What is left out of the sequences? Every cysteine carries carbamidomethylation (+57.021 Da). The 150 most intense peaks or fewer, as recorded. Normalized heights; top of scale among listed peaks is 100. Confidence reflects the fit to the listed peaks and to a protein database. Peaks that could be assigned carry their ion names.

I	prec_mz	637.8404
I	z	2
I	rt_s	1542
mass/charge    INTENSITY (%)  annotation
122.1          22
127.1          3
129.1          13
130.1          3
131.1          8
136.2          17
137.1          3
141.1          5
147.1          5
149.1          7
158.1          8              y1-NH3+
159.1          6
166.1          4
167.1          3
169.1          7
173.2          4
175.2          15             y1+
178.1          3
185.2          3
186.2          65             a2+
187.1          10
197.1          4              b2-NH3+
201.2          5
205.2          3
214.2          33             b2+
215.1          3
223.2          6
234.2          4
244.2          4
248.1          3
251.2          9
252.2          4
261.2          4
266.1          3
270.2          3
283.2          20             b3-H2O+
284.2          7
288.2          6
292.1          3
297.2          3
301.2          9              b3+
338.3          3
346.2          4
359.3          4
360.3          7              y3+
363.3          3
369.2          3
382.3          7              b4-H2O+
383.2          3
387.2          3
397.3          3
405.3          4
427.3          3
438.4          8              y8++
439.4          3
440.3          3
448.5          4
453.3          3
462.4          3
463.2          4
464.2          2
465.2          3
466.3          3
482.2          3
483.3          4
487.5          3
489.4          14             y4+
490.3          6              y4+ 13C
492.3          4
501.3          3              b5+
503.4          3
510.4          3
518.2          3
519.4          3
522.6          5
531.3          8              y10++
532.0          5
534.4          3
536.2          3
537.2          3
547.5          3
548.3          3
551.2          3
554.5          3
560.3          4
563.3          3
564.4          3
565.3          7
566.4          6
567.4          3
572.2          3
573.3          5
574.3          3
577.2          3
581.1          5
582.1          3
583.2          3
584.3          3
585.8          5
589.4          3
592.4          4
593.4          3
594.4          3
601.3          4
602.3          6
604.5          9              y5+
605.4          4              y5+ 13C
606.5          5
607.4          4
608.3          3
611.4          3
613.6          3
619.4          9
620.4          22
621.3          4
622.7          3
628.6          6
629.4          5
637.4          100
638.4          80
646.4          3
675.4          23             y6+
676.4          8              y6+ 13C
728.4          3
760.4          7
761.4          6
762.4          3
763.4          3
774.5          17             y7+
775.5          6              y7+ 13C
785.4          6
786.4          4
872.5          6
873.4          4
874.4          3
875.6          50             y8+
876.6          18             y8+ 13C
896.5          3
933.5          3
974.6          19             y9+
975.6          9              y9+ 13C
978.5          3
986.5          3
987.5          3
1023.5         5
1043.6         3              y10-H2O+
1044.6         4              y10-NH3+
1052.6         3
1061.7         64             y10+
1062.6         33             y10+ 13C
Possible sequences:
  NVSVTVADEGKR: 99%
Mods: none; Chemical formula: C52H91N17O20; Intensity explained: 40%; Bonds covered: 9 of 11; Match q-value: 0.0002; Source protein: Uncharacterized protein (30M24.175, Q586S4); Position in protein: 1257-1268; Species: Trypanosoma brucei; Measured neutral mass: 1273.666 Da

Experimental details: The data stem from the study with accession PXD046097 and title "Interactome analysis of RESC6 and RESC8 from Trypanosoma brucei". Sample origin: Trypanosoma brucei. Sample details: strain: procyclic form 29-13; material: mitochondrial extract; extract: streptavidin pulldown of biotinylated proteins; genotype: RESC6-TurboID, RESC14 RNAi. Digestion of the proteins employed trypsin. The peptide ions were fragmented by HCD; the mass spectrometer was Orbitrap Fusion Lumos. Fragment m/z values are accurate only to about 0.5.